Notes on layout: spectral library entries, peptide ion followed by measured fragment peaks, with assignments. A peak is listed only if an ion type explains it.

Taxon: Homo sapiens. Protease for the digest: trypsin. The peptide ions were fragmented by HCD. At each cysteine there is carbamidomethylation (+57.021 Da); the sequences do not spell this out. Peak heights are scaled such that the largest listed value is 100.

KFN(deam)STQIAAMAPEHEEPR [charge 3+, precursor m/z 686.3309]
893.41 100 (y7); 272.17 47 (y2); 447.21 33 (y7^2); 962.49 28 (b9)
964.45 25 (y8); 707.34 19 (b6); 667.31 19 (y5); 1166.53 18 (y10)
1095.49 16 (y9); 820.42 16 (b7); 334.16 13 (y5^2); 891.45 12 (b8)
482.73 11 (y8^2); 446.23 11 (b8^2); 1093.54 11 (b10); 1237.56 11 (y11)
796.36 9 (y6); 530.26 9 (y4); 1164.57 7 (b11); 175.12 6 (y1)
481.75 6 (b9^2); 622.25 6 (int. PEHEE); 945.47 6 (b9-17); 619.29 5 (y11^2)
583.77 5 (y10^2); 410.71 3 (b7^2); 199.11 3 (int. PE-28); 227.10 3 (int. PE)
110.07 3 (immonium H); 778.36 2 (y6-18); 345.17 2 (b6-18^2); 1350.65 2 (y12)
120.08 2 (immonium F); 401.21 2 (y3); 680.65 2 (p-17^3); 437.72 2 (b8-17^2)
876.39 2 (y7-17); 274.12 2 (int. AAM); 391.20 2 (b3); 276.17 2 (b2)
944.50 2 (b9-18); 396.15 2 (int. EHE); 631.31 2 (b12^2); 258.16 2 (b2-18)
230.11 1 (int. TQ); 317.15 1 (int. STQ); 263.10 1 (int. FN(deam)); 203.08 1 (int. AM)
175.09 1 (int. AM-28)
Reliability: 0.95

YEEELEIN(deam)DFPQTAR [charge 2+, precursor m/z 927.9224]
949.44 100 (y8); 572.32 96 (y5); 719.38 80 (y6); 1191.57 77 (y10)
1062.52 70 (y9); 136.08 66 (immonium Y); 293.11 58 (b2); 265.12 49 (a2)
259.09 39 (int. EE); 1304.64 38 (y11); 834.41 38 (y7); 175.12 35 (y1)
422.16 34 (b3); 551.20 30 (b4); 243.13 27 (int. EL); 388.13 20 (int. EEE)
1562.74 20 (y13); 372.18 19 (int. EEL); 241.08 10 (int. EE-18); 354.17 10 (int. EEL-18)
664.29 9 (b5); 1173.56 9 (y10-18); 555.29 8 (y5-17); 347.20 8 (y3)
226.12 8 (int. PQ); 370.12 7 (int. EEE-18); 501.22 7 (int. EEEL); 215.14 7 (int. EL-28)
793.33 7 (b6); 919.41 6 (p-17^2); 246.16 6 (y2); 327.16 6 (int. PQT)
229.12 5 (int. IN(deam)); 358.16 5 (int. EIN(deam)); 340.15 4 (int. EIN(deam)-18); 225.12 4 (int. EL-18)
158.09 3 (y1-17)
Reliability: 0.99